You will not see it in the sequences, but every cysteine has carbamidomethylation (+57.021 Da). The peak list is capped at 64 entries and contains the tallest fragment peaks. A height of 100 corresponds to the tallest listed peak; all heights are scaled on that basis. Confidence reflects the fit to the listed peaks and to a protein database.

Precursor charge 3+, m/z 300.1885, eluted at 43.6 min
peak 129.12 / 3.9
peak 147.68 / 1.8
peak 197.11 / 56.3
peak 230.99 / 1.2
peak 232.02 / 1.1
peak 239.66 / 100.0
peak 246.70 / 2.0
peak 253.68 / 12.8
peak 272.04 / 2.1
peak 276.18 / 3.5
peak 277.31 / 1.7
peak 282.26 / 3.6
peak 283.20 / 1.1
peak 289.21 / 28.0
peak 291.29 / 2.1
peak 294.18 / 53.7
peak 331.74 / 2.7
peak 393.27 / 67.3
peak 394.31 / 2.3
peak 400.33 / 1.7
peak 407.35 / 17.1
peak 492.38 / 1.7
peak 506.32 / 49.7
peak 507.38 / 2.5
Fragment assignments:
  294.18 y2
  393.27 y3
  197.11 y3^2
  492.38 y4
  246.70 y4^2
  331.74 y6^2
  407.35 b4
  506.32 b5
  253.68 b5^2
  129.12 y1-H2O
  276.18 y2-H2O
  394.31 y3+i
  507.38 b5+i
Candidates:
1. VHIGVVFK (99%)
Chemical formula: C44H71N11O9 | Mass error: +0.1 ppm | Matched intensity: 66% | Bond coverage: 4 of 7 | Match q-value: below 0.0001

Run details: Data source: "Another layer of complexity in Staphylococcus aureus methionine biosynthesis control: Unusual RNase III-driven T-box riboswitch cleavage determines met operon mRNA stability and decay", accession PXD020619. Organism: Staphylococcus aureus subsp. aureus str. Newman. Proteolysis: trypsin. Note that fragmentation was by CID. Expect fragment mass errors of up to 0.5 m/z.